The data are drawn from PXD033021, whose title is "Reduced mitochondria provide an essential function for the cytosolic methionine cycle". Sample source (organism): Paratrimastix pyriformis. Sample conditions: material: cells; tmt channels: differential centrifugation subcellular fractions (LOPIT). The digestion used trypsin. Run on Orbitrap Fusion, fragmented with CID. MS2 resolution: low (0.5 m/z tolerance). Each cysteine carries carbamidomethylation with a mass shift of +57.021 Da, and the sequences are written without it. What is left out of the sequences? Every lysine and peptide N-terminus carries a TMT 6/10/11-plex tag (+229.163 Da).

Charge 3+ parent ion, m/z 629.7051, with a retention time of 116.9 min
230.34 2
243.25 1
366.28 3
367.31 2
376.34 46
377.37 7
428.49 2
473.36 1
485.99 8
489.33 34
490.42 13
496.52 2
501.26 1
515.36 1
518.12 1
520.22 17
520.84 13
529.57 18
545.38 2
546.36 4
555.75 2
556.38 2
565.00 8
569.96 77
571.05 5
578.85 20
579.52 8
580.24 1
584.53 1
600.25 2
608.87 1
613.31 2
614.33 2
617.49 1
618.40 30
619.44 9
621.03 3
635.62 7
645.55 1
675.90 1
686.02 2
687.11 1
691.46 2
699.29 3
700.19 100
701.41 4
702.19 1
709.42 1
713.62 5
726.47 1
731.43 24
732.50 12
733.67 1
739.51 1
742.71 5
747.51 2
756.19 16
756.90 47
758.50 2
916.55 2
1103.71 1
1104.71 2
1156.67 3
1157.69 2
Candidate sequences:
#1 HFVLEDSVLEIK, secure, 99%
Formula: C82[13C]8H145N17[15N]2O24 | Monoisotopic mass: 1886.0919 Da | Error: +0.8 ppm | Matched intensity: 80% | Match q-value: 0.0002 | Protein: Glycyl-tRNA synthetase 1 (PAPYR_6673, A0ABQ8UH56) | Organism: Paratrimastix pyriformis | Neutral mass: 1886.093 Da | Residues whose order the peaks leave open: H1-V3, L4-E5
Annotation:
230.34 2 ?
243.25 1 ?
366.28 3 y4^2
367.31 2 ?
376.34 46 y1
377.37 7 y1 isotope
428.49 2 b5^2
473.36 1 ?
485.99 8 b6^2
489.33 34 y2
490.42 13 y2 isotope
496.52 2 ?
501.26 1 ?
515.36 1 ?
518.12 1 ?
520.22 17 b7-H2O^2
520.84 13 ?
529.57 18 b7^2
545.38 2 ?
546.36 4 ?
555.75 2 ?
556.38 2 ?
565.00 8 ?
569.96 77 b8-H2O^2
571.05 5 ?
578.85 20 b8^2
579.52 8 ?
580.24 1 ?
584.53 1 ?
600.25 2 y3-H2O
608.87 1 ?
613.31 2 b3
614.33 2 ?
617.49 1 ?
618.40 30 y3
619.44 9 y3 isotope
621.03 3 ?
635.62 7 b9^2
645.55 1 ?
675.90 1 ?
686.02 2 ?
687.11 1 ?
691.46 2 ?
699.29 3 ?
700.19 100 b10^2
701.41 4 ?
702.19 1 ?
709.42 1 ?
713.62 5 ?
726.47 1 ?
731.43 24 y4
732.50 12 y4 isotope
733.67 1 ?
739.51 1 ?
742.71 5 ?
747.51 2 ?
756.19 16 ?
756.90 47 b11^2
758.50 2 ?
916.55 2 ?
1103.71 1 ?
1104.71 2 ?
1156.67 3 b8
1157.69 2 b8 isotope